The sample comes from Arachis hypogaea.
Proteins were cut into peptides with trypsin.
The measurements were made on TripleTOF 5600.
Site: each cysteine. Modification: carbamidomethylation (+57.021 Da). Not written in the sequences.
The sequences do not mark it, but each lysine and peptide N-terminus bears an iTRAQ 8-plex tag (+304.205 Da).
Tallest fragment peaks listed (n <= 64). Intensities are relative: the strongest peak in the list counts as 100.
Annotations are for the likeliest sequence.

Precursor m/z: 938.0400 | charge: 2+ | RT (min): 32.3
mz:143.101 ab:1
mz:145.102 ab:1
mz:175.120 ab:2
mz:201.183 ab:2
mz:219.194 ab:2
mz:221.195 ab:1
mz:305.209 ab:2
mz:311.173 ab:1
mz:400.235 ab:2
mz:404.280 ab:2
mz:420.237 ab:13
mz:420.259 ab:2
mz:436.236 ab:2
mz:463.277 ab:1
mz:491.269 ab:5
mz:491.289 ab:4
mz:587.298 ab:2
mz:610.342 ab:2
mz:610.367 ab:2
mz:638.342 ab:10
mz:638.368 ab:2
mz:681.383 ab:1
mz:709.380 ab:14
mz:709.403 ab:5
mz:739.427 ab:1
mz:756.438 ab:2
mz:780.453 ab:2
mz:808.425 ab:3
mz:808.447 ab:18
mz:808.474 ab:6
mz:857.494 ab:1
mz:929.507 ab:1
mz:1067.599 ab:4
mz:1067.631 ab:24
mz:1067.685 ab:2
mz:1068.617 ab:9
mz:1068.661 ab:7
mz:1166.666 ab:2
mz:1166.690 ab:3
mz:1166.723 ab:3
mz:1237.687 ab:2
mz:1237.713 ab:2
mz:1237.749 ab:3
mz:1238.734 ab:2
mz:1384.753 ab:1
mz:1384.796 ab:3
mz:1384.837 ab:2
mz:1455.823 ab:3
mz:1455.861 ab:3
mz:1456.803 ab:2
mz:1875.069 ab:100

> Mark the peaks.
y1 at 175.120, y7 at 756.438, y8 at 857.494, y10 at 1067.631, y11 at 1166.690, y12 at 1237.713, y13 at 1384.796, y14 at 1455.823, b1 at 420.237, b2 at 491.269, b3 at 638.342, b4 at 709.380, b5 at 808.447, y12-H2O++ at 610.367, a2 at 463.277, a3 at 610.342, a4 at 681.383, a5 at 780.453, prec-NH3++ at 929.507, prec at 1875.069, tag ion at 305.209

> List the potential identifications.
DAFAVPITPNVSLAR
Est. probability: 99%
Other contenders: none

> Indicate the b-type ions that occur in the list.
b1, b2, b3, b4 and b5.

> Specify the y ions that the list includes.
y1, y7, y8, y10, y11, y12, y13 and y14.